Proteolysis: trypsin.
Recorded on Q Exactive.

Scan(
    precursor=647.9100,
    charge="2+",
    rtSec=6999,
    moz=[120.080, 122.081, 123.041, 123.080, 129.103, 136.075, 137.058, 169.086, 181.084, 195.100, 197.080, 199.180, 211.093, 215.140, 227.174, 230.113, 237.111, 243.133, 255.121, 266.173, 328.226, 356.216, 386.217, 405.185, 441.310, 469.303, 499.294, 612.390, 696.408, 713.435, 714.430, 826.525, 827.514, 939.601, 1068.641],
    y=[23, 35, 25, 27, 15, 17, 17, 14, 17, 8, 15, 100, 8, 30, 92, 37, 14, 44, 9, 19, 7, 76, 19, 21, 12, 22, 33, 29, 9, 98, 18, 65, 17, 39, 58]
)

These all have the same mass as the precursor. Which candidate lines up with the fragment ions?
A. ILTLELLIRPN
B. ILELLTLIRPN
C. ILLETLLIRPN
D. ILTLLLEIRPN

B
Matched b and y ions by option: 8 for A, 11 for B, 8 for C and 7 for D.

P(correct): 0.99
Assignments: a2 199.180 | int. LT 215.140 | b2 227.174 | y2 230.113 | int. LE 243.133 | a3 328.226 | b3 356.216 | y3 386.217 | a4 441.310 | b4 469.303 | y4 499.294 | y5 612.390 | y6-NH3 696.408 | y6 713.435 | y7 826.525 | y8 939.601 | y9 1068.641